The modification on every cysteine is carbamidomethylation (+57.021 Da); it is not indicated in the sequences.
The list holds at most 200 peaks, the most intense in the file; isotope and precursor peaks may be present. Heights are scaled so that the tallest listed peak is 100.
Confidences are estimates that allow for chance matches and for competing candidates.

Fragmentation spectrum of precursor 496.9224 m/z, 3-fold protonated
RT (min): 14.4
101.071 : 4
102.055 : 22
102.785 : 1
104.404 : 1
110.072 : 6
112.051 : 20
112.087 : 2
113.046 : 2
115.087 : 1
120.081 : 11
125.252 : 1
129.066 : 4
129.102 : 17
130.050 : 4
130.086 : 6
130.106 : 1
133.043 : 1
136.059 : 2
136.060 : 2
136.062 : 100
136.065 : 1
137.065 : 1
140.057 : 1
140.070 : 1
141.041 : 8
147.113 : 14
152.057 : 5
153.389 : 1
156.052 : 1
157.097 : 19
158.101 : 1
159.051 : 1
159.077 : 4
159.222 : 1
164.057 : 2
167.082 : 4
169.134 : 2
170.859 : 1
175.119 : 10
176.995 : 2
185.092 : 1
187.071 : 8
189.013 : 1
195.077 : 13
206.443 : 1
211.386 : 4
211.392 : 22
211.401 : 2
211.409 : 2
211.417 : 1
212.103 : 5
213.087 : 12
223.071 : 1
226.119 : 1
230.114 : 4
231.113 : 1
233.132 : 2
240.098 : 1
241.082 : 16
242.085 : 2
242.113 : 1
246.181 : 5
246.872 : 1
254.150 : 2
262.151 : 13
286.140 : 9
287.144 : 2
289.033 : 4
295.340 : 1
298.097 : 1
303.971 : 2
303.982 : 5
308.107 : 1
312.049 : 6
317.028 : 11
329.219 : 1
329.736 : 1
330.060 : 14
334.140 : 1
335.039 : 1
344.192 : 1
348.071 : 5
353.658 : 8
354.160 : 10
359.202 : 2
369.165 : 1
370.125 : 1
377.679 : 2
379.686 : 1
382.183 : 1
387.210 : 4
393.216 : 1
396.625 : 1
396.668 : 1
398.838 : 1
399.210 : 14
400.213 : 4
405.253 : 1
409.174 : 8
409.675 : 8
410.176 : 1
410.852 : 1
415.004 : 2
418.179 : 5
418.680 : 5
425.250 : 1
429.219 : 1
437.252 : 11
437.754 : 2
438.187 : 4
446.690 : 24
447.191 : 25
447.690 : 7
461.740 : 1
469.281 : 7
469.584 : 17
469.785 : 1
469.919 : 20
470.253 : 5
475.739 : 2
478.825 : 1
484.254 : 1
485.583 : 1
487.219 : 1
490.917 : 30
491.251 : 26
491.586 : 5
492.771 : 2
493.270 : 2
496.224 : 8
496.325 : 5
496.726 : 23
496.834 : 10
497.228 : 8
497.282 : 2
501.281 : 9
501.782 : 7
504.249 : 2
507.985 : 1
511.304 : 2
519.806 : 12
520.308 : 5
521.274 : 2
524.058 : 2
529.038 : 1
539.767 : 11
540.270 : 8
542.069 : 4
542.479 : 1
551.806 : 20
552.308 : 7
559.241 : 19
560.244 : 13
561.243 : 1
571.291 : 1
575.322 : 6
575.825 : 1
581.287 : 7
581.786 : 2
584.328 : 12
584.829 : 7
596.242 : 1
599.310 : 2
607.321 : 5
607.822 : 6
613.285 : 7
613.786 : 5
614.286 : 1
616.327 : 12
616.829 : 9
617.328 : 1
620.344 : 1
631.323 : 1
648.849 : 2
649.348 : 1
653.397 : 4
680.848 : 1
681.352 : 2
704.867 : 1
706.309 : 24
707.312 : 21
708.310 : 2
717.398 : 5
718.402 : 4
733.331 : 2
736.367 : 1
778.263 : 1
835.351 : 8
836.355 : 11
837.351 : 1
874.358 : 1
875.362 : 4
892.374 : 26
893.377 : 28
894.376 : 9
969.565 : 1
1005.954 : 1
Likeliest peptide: QEETQRPVQM(ox)VK (very strong, 99%)
Modified residues: oxidation on M10
Elemental formula: C61H105N19O22S
Matched intensity: 30%
Backbone bonds with an ion: 11 of 11
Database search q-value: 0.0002
Species: Mus musculus
Precursor neutral mass: 1487.745 Da
Order taken from the database: none
Marked peaks: 147.11 y1 +K, 246.18 y2 +V, 393.22 y3 +M(ox), 521.27 y4 +Q, 620.34 y5 +V, 717.40 y6 +P, 359.20 y6(2+), 437.25 y7(2+) +R, 501.28 y8(2+) +Q, 551.81 y9(2+) +T, 616.33 y10(2+) +E, 680.85 y11(2+) +E, 129.10 y1-18, 130.09 y1-17, 329.22 y3-64, 504.25 y4-17, 653.40 y6-64, 405.25 y7-64(2+), 469.28 y8-64(2+), 492.77 y8-17(2+), 519.81 y9-64(2+), 584.33 y10-64(2+), 607.32 y10-18(2+), 648.85 y11-64(2+), 240.10 b2-18, 241.08 b2-17, 370.13 b3-17, 377.68 b6-18(2+), 475.74 b8-18(2+), 539.77 b9-18(2+), 613.29 b10-18(2+), 101.07 a1, 230.11 a2, 490.92 precursor-18(3+), 102.06 Imm-E, 112.09 Imm-R-17, 130.11 y1-18 13C, 242.09 b2-17 13C, 437.75 y7(2+) 13C, 469.79 y8-64(2+) 13C, 491.25 precursor-18(3+) 13C, 491.59 precursor-18(3+) 13C2, 501.78 y8(2+) 13C, 520.31 y9-64(2+) 13C, 540.27 b9-18(2+) 13C, 552.31 y9(2+) 13C, 584.83 y10-64(2+) 13C, 607.82 y10-18(2+) 13C, 613.79 b10-18(2+) 13C, 614.29 b10-18(2+) 13C2, 616.83 y10(2+) 13C, 617.33 y10(2+) 13C2, 649.35 y11-64(2+) 13C, 681.35 y11(2+) 13C, 718.40 y6 13C

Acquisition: Sample species: Mus musculus. The sample: material: brain hemisphere dissociated cells; genotype: wild type (R6/2 littermate); treatment: not cross-linked; extract: oligo(dT) pull-down of RNA-bound peptides; method: Q Exactive HF, C18 nanoLC, DDA. Enzyme used for proteolysis: trypsin. Method used for fragmentation: HCD.